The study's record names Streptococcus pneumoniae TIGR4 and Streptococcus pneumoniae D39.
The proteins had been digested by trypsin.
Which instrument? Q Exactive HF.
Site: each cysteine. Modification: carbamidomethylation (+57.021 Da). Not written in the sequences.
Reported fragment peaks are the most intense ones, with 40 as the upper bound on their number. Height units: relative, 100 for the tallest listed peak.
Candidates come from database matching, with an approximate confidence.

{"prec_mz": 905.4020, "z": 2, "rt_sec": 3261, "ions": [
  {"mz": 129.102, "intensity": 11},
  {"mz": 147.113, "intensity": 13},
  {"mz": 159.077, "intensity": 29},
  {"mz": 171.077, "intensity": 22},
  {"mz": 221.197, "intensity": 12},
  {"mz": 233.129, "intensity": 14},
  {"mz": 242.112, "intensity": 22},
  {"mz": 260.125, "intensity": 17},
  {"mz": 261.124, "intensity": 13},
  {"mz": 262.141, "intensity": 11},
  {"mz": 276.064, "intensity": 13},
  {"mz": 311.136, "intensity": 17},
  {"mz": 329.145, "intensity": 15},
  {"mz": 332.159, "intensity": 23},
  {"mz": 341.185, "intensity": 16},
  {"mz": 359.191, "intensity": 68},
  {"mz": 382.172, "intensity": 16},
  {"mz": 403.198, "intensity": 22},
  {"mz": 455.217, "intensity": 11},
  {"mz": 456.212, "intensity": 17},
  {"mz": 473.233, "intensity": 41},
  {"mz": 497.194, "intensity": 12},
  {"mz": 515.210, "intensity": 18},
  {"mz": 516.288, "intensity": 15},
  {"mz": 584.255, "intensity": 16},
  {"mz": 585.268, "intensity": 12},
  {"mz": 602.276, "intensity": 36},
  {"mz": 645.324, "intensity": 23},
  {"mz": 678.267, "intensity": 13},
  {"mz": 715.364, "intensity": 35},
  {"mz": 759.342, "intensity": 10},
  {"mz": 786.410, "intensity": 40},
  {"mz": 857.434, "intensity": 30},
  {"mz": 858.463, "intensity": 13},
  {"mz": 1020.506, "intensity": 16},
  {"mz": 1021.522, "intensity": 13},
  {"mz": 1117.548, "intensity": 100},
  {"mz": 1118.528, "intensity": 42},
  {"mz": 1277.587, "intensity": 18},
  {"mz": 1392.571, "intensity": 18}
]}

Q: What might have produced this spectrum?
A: TGTSADCPYAAIENPDK
ID confidence: near certain

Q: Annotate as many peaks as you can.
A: 129.10 = y1-H2O, 147.11 = y1, 159.08 = b2, 233.13 = int PY-CO, 242.11 = b3-H2O, 260.13 = b3, 261.12 = int PY, 262.14 = y2, 276.06 = int DC, 329.15 = b4-H2O, 332.16 = int PYA, 341.19 = y3-H2O, 359.19 = y3, 403.20 = int PYAA, 455.22 = y4-H2O, 456.21 = y4-NH3, 473.23 = y4, 515.21 = b6-H2O, 602.28 = y5, 645.32 = int PYAAIE, 715.36 = y6, 786.41 = y7, 857.43 = y8, 1020.51 = y9, 1117.55 = y10, 1277.59 = y11

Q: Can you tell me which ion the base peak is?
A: Identity of m/z 1117.548: y10 - the last 10 residues (PYAAIENPDK), charge 1+.